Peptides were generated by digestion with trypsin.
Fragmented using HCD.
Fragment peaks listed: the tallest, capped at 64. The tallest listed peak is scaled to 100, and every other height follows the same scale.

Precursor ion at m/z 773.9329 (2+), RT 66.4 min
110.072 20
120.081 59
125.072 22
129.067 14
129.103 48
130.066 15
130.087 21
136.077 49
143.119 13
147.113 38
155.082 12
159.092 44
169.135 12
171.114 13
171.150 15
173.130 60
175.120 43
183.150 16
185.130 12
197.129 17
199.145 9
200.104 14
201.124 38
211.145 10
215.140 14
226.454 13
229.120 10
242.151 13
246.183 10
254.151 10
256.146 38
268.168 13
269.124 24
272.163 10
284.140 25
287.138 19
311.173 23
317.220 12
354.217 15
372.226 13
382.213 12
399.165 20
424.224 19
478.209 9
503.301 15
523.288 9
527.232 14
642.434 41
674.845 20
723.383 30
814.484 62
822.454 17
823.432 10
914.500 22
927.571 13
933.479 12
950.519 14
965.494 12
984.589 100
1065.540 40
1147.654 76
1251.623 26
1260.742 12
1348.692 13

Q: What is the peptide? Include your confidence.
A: AGASLYGIGDLQLLR
Est. probability: 99%
Could also be: none

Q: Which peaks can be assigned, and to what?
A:
129.067	b2
136.077	Imm-Y
175.120	y1
200.104	b3
254.151	int(ASL-H2O)
269.124	b4-H2O
272.163	int(ASL)
287.138	b4
382.213	b5-H2O
642.434	y5
814.484	y7
927.571	y8
984.589	y9
1147.654	y10
1260.742	y11

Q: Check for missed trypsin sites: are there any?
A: Zero missed sites.

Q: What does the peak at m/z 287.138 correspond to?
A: The annotation at m/z 287.138 is b4, which stands for the first 4 residues (AGAS), charge 1+.

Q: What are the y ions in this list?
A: y1, y5, y7, y8, y9, y10 and y11.

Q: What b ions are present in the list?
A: b2, b3 and b4.